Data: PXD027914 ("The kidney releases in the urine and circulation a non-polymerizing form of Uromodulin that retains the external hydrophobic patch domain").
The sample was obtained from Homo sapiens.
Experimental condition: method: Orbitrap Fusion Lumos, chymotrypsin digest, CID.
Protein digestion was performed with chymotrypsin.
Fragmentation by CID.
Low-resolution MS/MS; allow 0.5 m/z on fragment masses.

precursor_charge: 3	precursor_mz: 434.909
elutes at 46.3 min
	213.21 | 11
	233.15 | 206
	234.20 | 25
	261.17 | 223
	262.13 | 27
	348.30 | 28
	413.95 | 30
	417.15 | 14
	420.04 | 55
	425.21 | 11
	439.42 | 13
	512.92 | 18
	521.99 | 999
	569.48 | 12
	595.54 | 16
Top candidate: IFPPKPKDTLM(+15.99), tentative / LFPPKPKDTLM(+15.99), tentative
The I/L forms fit the peaks equally well.
Measured neutral mass: 1301.705 Da
Explained peaks, assuming the first: a2 233.15; b2 261.17; y9+++ 348.30; y9++ 521.99